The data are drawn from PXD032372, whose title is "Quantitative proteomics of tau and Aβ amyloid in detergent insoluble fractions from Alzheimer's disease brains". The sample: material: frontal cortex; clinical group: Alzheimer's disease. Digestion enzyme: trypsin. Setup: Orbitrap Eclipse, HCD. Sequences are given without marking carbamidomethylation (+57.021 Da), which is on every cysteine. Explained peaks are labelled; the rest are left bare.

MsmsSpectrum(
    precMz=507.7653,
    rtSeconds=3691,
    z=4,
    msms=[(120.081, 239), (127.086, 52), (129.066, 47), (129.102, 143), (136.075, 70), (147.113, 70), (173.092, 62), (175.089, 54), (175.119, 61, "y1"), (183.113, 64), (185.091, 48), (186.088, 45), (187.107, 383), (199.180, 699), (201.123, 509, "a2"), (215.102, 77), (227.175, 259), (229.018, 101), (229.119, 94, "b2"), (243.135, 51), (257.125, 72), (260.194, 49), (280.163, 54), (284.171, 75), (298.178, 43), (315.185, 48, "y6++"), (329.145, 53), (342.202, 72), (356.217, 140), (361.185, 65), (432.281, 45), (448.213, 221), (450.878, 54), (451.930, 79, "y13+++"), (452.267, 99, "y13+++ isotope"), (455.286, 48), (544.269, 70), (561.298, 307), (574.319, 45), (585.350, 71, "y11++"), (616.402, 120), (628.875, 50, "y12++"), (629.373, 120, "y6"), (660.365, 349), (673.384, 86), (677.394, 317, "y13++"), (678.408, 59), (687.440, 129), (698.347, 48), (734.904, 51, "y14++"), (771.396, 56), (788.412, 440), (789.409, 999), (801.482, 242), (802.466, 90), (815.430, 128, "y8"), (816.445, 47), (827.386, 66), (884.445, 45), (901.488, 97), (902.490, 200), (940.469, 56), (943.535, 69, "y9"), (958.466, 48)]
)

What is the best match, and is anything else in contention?
DIEAMDPSILKGEPATGKR
Assignment confidence: 99%

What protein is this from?
Vesicle-fusing ATPase (NSF, P46459), residues 151 to 169.